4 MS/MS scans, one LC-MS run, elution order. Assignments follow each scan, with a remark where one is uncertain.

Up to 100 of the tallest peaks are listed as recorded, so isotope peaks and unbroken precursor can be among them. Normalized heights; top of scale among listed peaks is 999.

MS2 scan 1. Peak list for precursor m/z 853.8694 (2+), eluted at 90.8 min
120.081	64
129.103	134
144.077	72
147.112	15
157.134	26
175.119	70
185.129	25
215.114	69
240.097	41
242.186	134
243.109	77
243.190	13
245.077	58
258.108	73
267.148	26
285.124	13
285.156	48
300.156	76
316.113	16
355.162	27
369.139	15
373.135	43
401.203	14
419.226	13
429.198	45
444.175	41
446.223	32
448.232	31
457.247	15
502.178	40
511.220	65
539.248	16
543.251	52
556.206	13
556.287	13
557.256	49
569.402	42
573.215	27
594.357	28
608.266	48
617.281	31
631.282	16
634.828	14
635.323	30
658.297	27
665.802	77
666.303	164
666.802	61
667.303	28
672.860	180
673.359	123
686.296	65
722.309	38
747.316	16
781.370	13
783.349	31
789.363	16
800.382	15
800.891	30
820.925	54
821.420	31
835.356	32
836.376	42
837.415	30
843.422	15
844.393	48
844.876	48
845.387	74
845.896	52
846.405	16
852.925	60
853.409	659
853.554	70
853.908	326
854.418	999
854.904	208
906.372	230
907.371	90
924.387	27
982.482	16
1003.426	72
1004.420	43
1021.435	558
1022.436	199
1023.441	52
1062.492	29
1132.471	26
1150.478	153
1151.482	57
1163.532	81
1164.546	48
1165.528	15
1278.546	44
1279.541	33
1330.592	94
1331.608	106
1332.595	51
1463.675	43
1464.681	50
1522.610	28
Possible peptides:
  LADEQEPW[+15.9949]NC[+57.0215]C[+57.0215]IR | fairly confident, 90%
Precursor error: +3.2 ppm; Matched intensity: 26%; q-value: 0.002; Precursor neutral mass: 1705.724 Da
What each peak is:
157.134: a2
175.119: y1
185.129: b2
300.156: b3
316.113: internal ADE
355.162: internal QEP
373.135: internal DEQ
401.203: a4
429.198: b4
444.175: internal ADEQ
448.232: y3
502.178: internal DEQE
511.220: y7(2+)
539.248: b5-H2O
557.256: b5
608.266: y4
686.296: b6
722.309: y5
783.349: b7
924.387: y6
1021.435: y7
1022.436: y7+i
1023.441: y7+2i
1132.471: y8-H2O
1150.478: y8
1151.482: y8+i
1278.546: y9
1279.541: y9+i
1522.610: y11

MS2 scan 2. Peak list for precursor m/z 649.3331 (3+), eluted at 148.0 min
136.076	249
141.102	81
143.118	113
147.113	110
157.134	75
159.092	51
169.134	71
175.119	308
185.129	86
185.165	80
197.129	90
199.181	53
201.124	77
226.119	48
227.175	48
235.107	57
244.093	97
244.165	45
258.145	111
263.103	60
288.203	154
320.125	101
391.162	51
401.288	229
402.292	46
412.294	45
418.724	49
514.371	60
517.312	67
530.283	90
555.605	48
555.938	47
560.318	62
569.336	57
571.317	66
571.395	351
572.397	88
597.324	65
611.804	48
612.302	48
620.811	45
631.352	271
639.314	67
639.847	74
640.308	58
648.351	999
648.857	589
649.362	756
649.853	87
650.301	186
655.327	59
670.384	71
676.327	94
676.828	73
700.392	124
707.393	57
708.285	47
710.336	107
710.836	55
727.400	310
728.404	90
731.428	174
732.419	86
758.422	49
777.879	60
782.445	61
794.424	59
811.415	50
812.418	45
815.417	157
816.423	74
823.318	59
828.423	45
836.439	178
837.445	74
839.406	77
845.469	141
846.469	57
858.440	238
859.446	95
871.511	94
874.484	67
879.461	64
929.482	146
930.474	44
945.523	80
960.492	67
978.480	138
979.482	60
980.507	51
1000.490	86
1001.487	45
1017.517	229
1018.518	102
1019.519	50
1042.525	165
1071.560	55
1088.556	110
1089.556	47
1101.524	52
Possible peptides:
  [+57.0215]-KLLEEGMAGDNC[+57.0215]GLLLR | tentative, 45%
  K[+57.0215]LLEEGMAGDNC[+57.0215]GLLLR | doubtful, 30%
Too few site-determining ions to place the modification firmly.
Precursor neutral mass: 1944.977 Da
What each peak is (top candidate):
141.102: b2-H2O(2+)
175.119: y1
244.093: internal AGD
288.203: y2
401.288: y3
402.292: y3+i
412.294: b3
514.371: y4
571.395: y5
572.397: y5+i
670.384: b5
727.400: b6
728.404: b6+i
731.428: y6
845.469: y7
846.469: y7+i
858.440: b7
859.446: b7+i
929.482: b8
960.492: y8
1000.490: y9-NH3
1001.487: y9-NH3+i
1017.517: y9
1018.518: y9+i
1019.519: y9+2i
1088.556: y10
1089.556: y10+i
1101.524: b10

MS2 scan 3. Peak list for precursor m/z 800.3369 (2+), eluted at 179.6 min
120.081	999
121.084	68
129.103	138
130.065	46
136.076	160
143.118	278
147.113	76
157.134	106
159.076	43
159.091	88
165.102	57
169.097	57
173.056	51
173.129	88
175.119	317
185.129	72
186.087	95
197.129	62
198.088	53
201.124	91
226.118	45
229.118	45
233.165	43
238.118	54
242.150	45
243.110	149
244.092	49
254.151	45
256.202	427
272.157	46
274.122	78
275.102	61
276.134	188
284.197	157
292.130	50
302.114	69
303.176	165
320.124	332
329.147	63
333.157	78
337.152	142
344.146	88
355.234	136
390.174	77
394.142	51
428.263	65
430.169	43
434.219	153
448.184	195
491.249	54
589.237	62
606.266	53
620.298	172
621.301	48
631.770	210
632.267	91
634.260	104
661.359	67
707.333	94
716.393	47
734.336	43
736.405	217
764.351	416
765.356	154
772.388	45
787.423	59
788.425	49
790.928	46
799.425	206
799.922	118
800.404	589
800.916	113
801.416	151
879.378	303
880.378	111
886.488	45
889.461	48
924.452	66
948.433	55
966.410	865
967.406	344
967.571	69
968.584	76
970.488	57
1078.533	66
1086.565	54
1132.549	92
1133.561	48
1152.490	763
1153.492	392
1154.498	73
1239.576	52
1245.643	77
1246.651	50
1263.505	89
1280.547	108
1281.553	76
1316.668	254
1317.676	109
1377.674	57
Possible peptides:
  DGFQWSDGSWMQR | confident, 99%
Precursor error: +1.3 ppm; Matched intensity: 52%; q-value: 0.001; Precursor neutral mass: 1598.659 Da
What each peak is:
120.081: F immonium
121.084: F immonium+i
159.091: W immonium
173.056: b2
175.119: y1
276.134: internal FQ
292.130: a3
302.114: b3-H2O
303.176: y2
320.124: b3
333.157: internal GFQ
430.169: b4-H2O
434.219: y3
448.184: b4
606.266: a5
620.298: y4
621.301: y4+i
631.770: y10-H2O(2+)
632.267: y10-H2O(2+)+i
634.260: b5
707.333: y5
764.351: y6
765.356: y6+i
879.378: y7
880.378: y7+i
966.410: y8
967.406: y8+i
1152.490: y9
1153.492: y9+i
1154.498: y9+2i
1280.547: y10
1281.553: y10+i

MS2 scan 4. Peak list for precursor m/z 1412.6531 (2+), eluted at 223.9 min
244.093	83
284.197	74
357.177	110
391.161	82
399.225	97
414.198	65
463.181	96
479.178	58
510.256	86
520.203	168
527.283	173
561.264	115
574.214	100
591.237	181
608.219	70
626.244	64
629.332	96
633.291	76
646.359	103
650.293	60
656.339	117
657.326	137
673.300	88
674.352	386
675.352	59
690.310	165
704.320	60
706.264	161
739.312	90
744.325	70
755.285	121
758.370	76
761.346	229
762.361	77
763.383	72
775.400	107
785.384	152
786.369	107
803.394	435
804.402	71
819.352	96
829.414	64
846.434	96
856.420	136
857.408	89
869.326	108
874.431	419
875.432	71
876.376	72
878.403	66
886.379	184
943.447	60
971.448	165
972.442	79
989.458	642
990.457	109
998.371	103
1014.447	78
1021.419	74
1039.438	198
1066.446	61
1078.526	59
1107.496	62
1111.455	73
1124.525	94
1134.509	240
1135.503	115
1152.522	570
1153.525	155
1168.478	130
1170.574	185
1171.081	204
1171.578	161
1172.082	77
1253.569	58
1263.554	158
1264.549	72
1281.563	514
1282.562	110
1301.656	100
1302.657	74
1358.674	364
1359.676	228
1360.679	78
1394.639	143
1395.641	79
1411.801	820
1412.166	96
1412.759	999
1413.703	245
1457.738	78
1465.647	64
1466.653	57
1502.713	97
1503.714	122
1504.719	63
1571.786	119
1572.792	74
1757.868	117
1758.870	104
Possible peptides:
  SIGEYC[+57.0215]ENIWNVGPLNVDITC[+57.0215]DVR as its M+1 isotope | leaning, 80%
  SIGEYC[+57.0215]EN[+0.9840]IWNVGPLNVDITC[+57.0215]DVR | doubtful, 10%
Either deamidation, or the instrument picked a heavier isotope.
Precursor neutral mass: 2823.292 Da (M+1 peak)
What each peak is (top candidate):
650.293: y5
763.383: y6
878.403: y7
1066.446: b9
1301.656: y11
1302.657: y11+i
1358.674: y12
1359.676: y12+i
1360.679: y12+2i
1412.166: prec(2+)
1457.738: y13
1465.647: b12
1466.653: b12+i
1571.786: y14
1572.792: y14+i
1757.868: y15
1758.870: y15+i

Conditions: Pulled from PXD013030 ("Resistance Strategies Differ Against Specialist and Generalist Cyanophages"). Sample details: organism: Synechococcus; treatment: cyanophage infection. The proteins had been digested by trypsin. Instrument and fragmentation method: Q Exactive, HCD.